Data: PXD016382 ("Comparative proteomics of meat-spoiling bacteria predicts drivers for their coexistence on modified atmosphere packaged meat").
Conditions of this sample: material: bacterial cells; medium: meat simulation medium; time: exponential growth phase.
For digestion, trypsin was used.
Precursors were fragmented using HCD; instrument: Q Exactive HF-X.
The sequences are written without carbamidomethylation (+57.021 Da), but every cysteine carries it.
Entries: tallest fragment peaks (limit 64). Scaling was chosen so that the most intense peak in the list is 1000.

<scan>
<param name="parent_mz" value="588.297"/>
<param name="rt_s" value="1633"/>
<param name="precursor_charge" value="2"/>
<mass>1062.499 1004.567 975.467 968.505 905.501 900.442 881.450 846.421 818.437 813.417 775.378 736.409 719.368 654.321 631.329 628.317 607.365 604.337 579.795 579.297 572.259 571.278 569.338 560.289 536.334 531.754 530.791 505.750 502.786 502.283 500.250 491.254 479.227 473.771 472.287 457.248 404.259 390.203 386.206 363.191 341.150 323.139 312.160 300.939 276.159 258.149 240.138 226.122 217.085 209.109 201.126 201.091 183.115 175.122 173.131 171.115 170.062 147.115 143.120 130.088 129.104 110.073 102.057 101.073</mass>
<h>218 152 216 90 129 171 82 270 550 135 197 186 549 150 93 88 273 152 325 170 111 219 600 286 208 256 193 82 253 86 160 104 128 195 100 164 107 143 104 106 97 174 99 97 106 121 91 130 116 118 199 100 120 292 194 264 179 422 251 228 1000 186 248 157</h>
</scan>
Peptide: LSEAFQHSEK [very high]
Elemental formula: C51H78N14O18
Calculated mass: 1174.5619 Da
From protein: Fructose-1,6-bisphosphatase class 3 (fbp, A0AAW8R9Z4)
Protein positions: 384-393
Residues whose order the peaks leave open: none
Peak assignments:
147.115: y1
276.159: y2
363.191: y3
500.250: y4
628.317: y5
775.378: y6
846.421: y7
975.467: y8
1062.499: y9
531.754: y9(2+)
201.126: b2
129.104: y1-H2O
130.088: y1-NH3
258.149: y2-H2O
479.227: y8-H2O(2+)
183.115: b2-H2O
312.160: b3-H2O
173.131: a2
101.073: imm(Q)
102.057: imm(E)
110.073: imm(H)